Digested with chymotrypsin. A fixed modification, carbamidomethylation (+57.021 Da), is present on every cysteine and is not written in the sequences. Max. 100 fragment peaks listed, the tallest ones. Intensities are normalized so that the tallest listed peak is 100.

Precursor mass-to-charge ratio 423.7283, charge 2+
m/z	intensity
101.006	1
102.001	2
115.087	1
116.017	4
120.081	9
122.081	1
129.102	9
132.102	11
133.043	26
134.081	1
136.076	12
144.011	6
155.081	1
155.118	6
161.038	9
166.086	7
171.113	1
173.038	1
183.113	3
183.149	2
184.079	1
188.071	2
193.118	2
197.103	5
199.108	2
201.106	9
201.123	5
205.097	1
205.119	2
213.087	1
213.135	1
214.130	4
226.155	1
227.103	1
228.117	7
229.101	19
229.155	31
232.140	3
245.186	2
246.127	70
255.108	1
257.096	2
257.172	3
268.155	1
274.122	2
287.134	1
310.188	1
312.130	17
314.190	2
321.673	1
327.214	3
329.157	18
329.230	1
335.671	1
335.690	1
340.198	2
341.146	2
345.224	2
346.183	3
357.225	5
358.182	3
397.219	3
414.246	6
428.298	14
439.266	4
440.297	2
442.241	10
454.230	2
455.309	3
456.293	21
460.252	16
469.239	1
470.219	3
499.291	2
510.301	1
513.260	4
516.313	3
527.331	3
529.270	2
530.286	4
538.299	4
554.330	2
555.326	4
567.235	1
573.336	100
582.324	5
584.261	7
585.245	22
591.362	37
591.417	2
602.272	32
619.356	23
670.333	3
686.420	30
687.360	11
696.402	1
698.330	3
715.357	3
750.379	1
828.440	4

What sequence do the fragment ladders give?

Precursor m/z 423.7283 at 2+ works out to 845.442 Da neutral mass.

y ladder from the C-terminus, baseline water + proton = 19.018:
y1 132.102: +113.084 = L/I
y2 245.186: +113.084 = L/I
y4 516.313: +271.127 = a mass that would fit D + R
y5 573.336: +57.023 = G
y6 686.420: +113.084 = L/I
Intact peptide (MH+) less the final y ion: 160.03 = C(+57.02)

Reading the b ions from the N-terminus, with a proton (1.007) as the start:
b2 274.122: +273.115 = a mass that would fit C(+57.02) + L/I, or S + W
b? 602.272: +328.150 = residues not identified by this step
b? 715.357: +113.085 = L/I
Step from the last b ion to MH+ less water: 113.08 = L/I

Putting the steps together: CLG<gap 271.127>LL. This is not a full sequence. Mass does not tell L from I, so L stands for either.

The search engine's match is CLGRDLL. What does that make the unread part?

The gap of 271.127 is RD, calculated 271.128.
Whole peptide: calculated 845.443 Da, measured 845.442.

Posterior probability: 99%
Labelled peaks:
* 132.102 = y1
* 245.186 = y2
* 516.313 = y4
* 573.336 = y5
* 686.420 = y6
* 274.122 = b2
* 602.272 = b5
* 715.357 = b6
* 358.182 = b6++
* 499.291 = y4-NH3
* 555.326 = y5-H2O
* 469.239 = b4-H2O
* 470.219 = b4-NH3
* 584.261 = b5-H2O
* 585.245 = b5-NH3
* 698.330 = b6-NH3
* 133.043 = a1
* 246.127 = a2
* 687.360 = a6
* 171.113 = LG internal
* 214.130 = GR internal
* 327.214 = LGR internal
* 329.157 = GRD internal
* 442.241 = LGRD internal